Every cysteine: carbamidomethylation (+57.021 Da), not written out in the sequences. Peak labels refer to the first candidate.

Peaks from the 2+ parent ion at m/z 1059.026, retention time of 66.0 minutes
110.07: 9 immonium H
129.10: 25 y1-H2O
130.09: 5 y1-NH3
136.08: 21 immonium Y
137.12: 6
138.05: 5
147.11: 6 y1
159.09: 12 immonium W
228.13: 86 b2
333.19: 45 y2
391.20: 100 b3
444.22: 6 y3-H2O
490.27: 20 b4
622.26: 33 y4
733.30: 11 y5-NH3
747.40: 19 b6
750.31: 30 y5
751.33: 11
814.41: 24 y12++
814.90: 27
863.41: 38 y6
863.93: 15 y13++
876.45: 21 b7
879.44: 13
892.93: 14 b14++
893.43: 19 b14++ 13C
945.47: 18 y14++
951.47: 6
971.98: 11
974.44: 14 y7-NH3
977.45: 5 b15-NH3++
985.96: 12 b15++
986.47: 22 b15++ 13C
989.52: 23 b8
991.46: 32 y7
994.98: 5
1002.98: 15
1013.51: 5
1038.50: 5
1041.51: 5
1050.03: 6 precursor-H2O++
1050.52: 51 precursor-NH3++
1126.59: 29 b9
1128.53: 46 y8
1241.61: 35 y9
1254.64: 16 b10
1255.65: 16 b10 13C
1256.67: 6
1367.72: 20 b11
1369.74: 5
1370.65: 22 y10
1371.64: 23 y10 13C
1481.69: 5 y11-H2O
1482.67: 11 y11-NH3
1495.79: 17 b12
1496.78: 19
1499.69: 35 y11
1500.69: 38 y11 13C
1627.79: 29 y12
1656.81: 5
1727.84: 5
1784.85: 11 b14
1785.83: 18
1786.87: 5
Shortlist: {"LNYVKEELHQLQCEWK": "confident, 99%"}
Modifications: only the fixed ones | Molecular formula: C95H145N25O28S | Theoretical neutral mass: 2116.0412 Da | Intensity explained: 86% | Protein's organism: Homo sapiens

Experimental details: Taxon: Homo sapiens. Sample details: extract: whole proteome; method: triplex SILAC (light/medium/heavy), basic reversed-phase fractionation, Q Exactive; silac mix: light lenalidomide 1 uM, medium lenalidomide 10 uM, heavy DMSO; fraction: 07. The protease here was trypsin. The fragmentation method was HCD.